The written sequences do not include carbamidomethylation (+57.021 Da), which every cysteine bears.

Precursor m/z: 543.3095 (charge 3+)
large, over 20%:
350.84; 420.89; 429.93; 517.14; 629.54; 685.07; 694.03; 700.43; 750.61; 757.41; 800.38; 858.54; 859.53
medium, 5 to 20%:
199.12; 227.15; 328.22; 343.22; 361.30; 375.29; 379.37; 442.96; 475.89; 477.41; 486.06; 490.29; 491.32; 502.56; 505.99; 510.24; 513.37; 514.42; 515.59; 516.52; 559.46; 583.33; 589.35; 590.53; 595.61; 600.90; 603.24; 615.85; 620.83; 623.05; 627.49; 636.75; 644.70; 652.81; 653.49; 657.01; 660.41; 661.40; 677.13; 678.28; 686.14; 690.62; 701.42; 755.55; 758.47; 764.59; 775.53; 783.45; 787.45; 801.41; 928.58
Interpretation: KLEGPAGFKPIDTVR
Confidence: 99%
Alternative assignments: nothing close
Chemical formula: C74H122N20O21; Calculated monoisotopic mass: 1626.9093 Da; Matched intensity: 48%; Neutral mass: 1626.907 Da; Order not fixed by the main ion series: P5-A6, T13-R15
Identified fragments: {"750.61": "y14²⁺", "700.43": "y6", "694.03": "y13²⁺", "629.54": "y12²⁺", "800.38": "b8", "517.14": "y9²⁺", "350.84": "y6²⁺", "701.42": "y6 M+1", "490.29": "y4", "627.49": "b12²⁺", "375.29": "y3", "513.37": "b10²⁺", "928.58": "b9", "603.24": "y5", "653.49": "b7", "600.90": "y11²⁺", "343.22": "a3", "801.41": "b8 M+1"}

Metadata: Protease for the digest: trypsin. MS2 resolution: low (0.5 m/z tolerance).